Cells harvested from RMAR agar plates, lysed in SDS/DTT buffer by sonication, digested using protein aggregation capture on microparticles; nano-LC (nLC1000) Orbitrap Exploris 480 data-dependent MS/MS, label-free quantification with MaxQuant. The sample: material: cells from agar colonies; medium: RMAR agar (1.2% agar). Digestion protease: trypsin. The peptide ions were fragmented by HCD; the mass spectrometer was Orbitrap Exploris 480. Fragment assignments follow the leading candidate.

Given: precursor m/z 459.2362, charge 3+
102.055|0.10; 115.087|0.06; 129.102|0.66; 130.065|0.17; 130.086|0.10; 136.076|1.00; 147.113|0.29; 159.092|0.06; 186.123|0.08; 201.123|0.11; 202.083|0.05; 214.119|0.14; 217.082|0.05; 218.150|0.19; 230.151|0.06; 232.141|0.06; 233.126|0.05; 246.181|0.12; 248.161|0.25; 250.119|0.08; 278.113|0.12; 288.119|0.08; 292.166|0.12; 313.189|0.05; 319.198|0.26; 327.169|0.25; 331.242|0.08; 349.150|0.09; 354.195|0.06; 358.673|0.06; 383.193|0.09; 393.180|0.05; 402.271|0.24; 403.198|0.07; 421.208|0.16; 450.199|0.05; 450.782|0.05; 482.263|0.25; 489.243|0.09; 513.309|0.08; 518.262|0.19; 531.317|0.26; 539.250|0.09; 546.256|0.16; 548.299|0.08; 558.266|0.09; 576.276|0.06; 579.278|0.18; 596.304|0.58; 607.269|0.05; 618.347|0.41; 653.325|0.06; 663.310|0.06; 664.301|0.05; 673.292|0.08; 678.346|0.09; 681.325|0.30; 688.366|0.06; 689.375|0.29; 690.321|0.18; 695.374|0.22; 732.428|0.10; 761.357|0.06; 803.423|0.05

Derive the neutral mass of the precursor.
Mass (neutral) 1374.687 Da, computed as (m/z − 1.00728) × 3.

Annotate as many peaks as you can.
147.113 y1
248.161 y2
319.198 y3
482.263 y4
596.304 y5
695.374 y6
292.166 b2
421.208 b3
518.262 b4
681.325 b5
129.102 y1-H2O
130.086 y1-NH3
230.151 y2-H2O
579.278 y5-NH3
678.346 y6-NH3
403.198 b3-H2O
663.310 b5-H2O
664.301 b5-NH3
186.123 int. VN-CO
214.119 int. VN
250.119 int. NY-CO
278.113 int. NY
349.150 int. NYA
450.199 int. NYAT
102.055 imm. E
136.076 imm. Y

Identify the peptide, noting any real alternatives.
YKEPYVNYATK
Confidence: confident, 99%

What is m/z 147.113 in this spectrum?
Assignment for m/z 147.113: y1, i.e. the last residue (K), charge 1+.

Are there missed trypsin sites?
1 missed: after K2.

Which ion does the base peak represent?
The identity of the m/z 136.076 peak is imm. Y: the immonium ion of tyrosine.